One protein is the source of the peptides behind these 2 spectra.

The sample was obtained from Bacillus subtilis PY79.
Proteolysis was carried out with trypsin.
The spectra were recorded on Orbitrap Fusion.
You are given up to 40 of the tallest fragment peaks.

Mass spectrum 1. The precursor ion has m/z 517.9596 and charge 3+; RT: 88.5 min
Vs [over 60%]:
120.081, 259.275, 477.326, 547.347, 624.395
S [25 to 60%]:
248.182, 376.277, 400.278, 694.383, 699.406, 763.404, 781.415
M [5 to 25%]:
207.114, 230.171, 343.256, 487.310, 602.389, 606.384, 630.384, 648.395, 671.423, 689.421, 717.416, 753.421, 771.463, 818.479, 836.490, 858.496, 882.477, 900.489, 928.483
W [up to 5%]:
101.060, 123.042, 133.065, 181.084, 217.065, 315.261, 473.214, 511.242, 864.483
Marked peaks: {"376.277": "y1 +K[TMT6plex]", "477.326": "y2 +T", "624.395": "y3 +F", "771.463": "y4 +F", "858.496": "y5 +S", "343.256": "b1 +[TMT6plex]-L", "400.278": "b2 +G", "547.347": "b3 +F", "694.383": "b4 +M[Oxidation]", "781.415": "b5 +S", "928.483": "b6 +F", "606.384": "y3-H2O", "630.384": "b4-CH4SO", "717.416": "b5-CH4SO", "763.404": "b5-H2O", "864.483": "b6-CH4SO", "315.261": "a1", "753.421": "a5", "900.489": "a6", "120.081": "immonium F", "230.171": "intact tag"}
Proposed sequence: [TMT6plex]-LGFM[Oxidation]SFFTK[TMT6plex]
Assignment confidence: 99%

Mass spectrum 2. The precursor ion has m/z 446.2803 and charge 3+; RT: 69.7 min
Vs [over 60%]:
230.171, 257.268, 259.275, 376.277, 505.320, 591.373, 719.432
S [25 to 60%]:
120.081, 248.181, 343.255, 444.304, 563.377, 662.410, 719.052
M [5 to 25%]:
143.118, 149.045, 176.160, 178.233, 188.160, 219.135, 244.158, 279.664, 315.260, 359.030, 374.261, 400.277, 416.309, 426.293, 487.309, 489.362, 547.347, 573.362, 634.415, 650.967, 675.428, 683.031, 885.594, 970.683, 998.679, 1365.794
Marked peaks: {"376.277": "y1 +K[TMT6plex]", "505.320": "y2 +E", "675.428": "y4 +GI", "343.255": "b1 +[TMT6plex]-L", "444.304": "b2 +T", "591.373": "b3 +F", "662.410": "b4 +A", "719.432": "b5 +G", "487.309": "y2-H2O", "244.158": "y2-H2O^2+", "426.293": "b2-H2O", "573.362": "b3-H2O", "315.260": "a1", "416.309": "a2", "563.377": "a3", "634.415": "a4", "120.081": "immonium F", "230.171": "intact tag"}
Proposed sequence: [TMT6plex]-LTFAGIEK[TMT6plex]
Assignment confidence: 99%

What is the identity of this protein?
Dihydrolipoyllysine-residue succinyltransferase component of 2-oxoglutarate dehydrogenase complex (odhB, P16263).

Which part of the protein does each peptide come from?
LGFMSFFTK (243-251), LTFAGIEK (301-308).

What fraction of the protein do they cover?
4% coverage, from 17 of 417 residues.